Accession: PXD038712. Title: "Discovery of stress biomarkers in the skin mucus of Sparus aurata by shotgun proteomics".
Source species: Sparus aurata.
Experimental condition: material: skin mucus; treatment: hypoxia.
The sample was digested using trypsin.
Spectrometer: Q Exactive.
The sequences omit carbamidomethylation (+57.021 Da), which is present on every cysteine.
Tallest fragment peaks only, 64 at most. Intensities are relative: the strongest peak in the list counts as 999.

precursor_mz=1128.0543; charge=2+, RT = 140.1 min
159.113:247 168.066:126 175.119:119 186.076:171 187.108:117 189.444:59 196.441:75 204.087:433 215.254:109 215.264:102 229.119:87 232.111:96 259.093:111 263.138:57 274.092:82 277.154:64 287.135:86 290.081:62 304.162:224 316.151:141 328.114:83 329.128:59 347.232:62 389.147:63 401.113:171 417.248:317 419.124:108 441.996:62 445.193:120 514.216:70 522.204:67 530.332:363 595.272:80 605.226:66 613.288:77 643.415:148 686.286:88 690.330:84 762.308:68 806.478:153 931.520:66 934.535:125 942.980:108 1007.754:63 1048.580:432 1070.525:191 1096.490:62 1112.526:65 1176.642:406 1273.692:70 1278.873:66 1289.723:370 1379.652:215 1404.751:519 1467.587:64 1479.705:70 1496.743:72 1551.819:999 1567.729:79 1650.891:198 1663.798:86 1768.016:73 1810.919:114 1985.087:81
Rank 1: SVEECVFDLQNQYILLER
Estimated probability: 99%
Competing matches: none found
Modifications: only the fixed ones | Theoretical neutral mass: 2254.0940 Da | Mass error: +0.0 ppm | Matched intensity: 64% | Backbone bonds with an ion: 16 of 17 | Protein: Envoplakin-like (LOC115575925, A0A671U1Y1) | Residues: 1329-1346 | Protein's organism: Sparus aurata | Observed mass: 2254.094 Da | Order not fixed by the main ion series: S1-V2
Peak annotations: y1 175.119; y2 304.162; y3 417.248; y4 530.332; y5 643.415; y6 806.478; y7 934.535; y8 1048.580; y9 1176.642; y10 1289.723; y11 1404.751; y12 1551.819; y13 1650.891; y14 1810.919; b2 187.108; b3 316.151; b4 445.193; b5 605.226; y2-NH3 287.135; b6-H2O 686.286; a2 159.113; int. VE 229.119; int. EE 259.093; int. YI 277.154; int. EC 290.081; int. ECV 389.147; int. EEC-H2O 401.113; int. EEC 419.124; int. CVFD 522.204